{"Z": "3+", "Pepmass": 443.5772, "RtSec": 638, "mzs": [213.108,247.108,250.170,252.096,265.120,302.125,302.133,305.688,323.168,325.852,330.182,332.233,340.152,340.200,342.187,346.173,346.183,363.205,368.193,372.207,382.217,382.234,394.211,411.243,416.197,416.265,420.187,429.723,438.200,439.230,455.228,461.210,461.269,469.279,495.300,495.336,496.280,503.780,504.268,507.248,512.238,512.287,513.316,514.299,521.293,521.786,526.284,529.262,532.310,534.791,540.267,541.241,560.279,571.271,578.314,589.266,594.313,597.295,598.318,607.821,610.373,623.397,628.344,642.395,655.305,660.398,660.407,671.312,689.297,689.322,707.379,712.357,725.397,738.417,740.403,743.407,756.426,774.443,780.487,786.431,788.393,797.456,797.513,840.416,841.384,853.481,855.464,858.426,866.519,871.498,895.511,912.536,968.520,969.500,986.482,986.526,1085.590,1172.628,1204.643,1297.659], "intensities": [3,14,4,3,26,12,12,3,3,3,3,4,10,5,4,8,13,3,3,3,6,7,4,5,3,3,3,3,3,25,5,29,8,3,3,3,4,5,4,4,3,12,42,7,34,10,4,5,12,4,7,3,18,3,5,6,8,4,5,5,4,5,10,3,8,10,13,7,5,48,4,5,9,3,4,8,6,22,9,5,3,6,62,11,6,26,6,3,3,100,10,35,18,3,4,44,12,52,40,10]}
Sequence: GVSVDPNKAEGKK
Conf.: 99%
Modified residues: none | Explained intensity: 33% | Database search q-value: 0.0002 | Source protein: Isoleucine--tRNA ligase (ileS, Q9AAA5) | Position in protein: 921-933 | Neutral mass: 1327.710 Da
Explained peaks: 332.233 is y(3), 461.269 is y(4), 532.310 is y(5), 660.407 is y(6), 774.443 is y(7), 871.498 is y(8), 986.526 is y(9), 1085.590 is y(10), 1172.628 is y(11), 514.299 is y(5)-H2O, 642.395 is y(6)-H2O, 756.426 is y(7)-H2O, 853.481 is y(8)-H2O, 968.520 is y(9)-H2O, 969.500 is y(9)-NH3, 534.791 is y(10)-NH3 2+, 578.314 is y(11)-NH3 2+, 302.133 is internal SVD, 340.200 is internal PNK, 455.228 is internal DPNK, 597.295 is internal PNKAEG

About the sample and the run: Sampled organism(s): Caulobacter vibrioides NA1000. Recorded for this sample: strain: NA1000; medium: PYE. Cleavage enzyme: trypsin. Tandem mass spectra were obtained on timsTOF Pro.